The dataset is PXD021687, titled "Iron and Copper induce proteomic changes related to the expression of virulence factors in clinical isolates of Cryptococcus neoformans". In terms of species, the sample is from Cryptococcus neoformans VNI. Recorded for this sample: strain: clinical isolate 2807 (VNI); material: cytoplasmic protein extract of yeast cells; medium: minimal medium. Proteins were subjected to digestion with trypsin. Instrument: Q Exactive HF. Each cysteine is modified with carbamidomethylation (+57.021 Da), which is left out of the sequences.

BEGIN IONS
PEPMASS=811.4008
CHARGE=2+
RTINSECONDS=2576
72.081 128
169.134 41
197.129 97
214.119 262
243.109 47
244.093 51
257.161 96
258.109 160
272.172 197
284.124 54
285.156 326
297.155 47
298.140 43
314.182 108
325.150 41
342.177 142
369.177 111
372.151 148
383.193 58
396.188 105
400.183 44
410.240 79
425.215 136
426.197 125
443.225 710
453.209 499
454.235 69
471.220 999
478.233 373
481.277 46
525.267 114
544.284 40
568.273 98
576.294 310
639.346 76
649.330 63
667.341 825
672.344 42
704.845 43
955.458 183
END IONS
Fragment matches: 272.172 is y(2) | 544.284 is y(5) | 672.344 is y(7) | 955.458 is y(10) | 478.233 is y(10) 2+ | 576.294 is y(12) 2+ | 704.845 is y(15) 2+ | 214.119 is b(3) | 285.156 is b(4) | 342.177 is b(5) | 471.220 is b(6) | 568.273 is b(7) | 667.341 is b(8) | 453.209 is b(6)-H2O | 649.330 is b(8)-H2O | 257.161 is a(4) | 314.182 is a(5) | 443.225 is a(6) | 639.346 is a(8) | 169.134 is internal PV-CO | 197.129 is internal PV | 244.093 is internal EGG | 258.109 is internal AGE | 284.124 is internal GEP | 383.193 is internal GEPV | 72.081 is imm. V
Sequence: GGVAGEPVPEGGATGNPR
Chance of being right: 0.99
Other contenders: n/a
Molecular formula: C67H108N22O25
Calculated monoisotopic mass: 1620.7856 Da
Error: +0.9 ppm
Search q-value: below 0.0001
Organism: Cryptococcus neoformans
Neutral mass: 1620.787 Da